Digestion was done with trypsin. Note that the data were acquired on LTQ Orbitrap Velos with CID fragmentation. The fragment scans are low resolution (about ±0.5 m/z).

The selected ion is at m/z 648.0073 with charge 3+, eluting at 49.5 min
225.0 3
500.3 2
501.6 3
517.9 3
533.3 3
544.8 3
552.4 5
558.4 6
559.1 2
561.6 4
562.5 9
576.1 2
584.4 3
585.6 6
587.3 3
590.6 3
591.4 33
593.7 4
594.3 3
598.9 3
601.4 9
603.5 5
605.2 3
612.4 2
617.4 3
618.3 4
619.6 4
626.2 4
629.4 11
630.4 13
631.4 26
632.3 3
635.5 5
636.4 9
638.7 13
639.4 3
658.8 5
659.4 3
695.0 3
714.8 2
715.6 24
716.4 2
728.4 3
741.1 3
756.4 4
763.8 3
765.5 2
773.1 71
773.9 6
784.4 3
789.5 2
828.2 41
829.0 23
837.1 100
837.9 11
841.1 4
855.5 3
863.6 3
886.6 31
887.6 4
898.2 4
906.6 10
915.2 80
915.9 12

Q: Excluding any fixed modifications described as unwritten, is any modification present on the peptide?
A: No reportable modification.

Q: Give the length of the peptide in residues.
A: It contains 17 residues.

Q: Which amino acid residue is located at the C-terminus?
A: K, lysine.

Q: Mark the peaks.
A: 587.3 y5, 544.8 y9^2, 601.4 y10^2 +I, 658.8 y11^2 +D, 773.1 y13^2 +DL, 837.1 y14^2 +Q, 886.6 y15^2 +V, 591.4 y15^3, 915.2 y16^2 +G, 715.6 y6 or y12^2

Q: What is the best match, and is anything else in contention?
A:
  LGVQDLDIEDEQVVNKK (99%)

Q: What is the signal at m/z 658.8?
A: The ion y11^2 accounts for m/z 658.8: the last 11 residues (DIEDEQVVNKK), charge 2+.